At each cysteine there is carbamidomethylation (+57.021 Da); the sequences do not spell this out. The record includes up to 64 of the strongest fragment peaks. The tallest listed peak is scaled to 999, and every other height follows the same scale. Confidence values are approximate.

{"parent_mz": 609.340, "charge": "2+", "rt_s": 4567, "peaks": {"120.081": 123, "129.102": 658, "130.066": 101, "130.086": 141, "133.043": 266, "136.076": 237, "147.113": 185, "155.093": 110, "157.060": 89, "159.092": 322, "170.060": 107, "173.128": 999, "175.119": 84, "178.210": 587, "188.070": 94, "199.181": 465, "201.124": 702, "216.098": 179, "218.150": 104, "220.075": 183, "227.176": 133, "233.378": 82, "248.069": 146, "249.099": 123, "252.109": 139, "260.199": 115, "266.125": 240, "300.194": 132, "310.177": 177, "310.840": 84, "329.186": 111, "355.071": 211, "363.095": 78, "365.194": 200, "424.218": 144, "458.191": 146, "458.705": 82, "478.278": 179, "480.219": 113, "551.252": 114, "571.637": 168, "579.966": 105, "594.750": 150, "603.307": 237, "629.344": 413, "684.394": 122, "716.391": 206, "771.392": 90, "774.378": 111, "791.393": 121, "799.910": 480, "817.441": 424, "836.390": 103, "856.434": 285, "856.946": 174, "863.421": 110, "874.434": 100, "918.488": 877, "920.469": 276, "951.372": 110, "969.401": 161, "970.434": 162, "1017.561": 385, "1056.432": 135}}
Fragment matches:
  147.113 y1
  260.199 y2
  603.307 y5
  716.391 y6
  817.441 y7
  918.488 y8
  1017.561 y9
  201.124 b2
  300.194 b3
  129.102 y1-H2O
  130.086 y1-NH3
  173.128 a2
Peptide: SLVTTLNNDLK (0.99)
Elemental formula: C52H92N14O19
Calculated mass: 1216.6663 Da
Cleavages seen: 7 of 10
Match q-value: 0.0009
Cleavage: one end was not made by the enzyme
Residues whose order the peaks leave open: S1-L2, N7-D9

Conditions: Organism(s): Macaca mulatta. Experimental condition: material: depleted plasma; health: cortical injury of primary motor cortex; time: 14 days after injury (before second infusion). The enzyme used for digestion was trypsin. The measurements used Orbitrap Fusion Lumos as the mass spectrometer and HCD for fragmentation.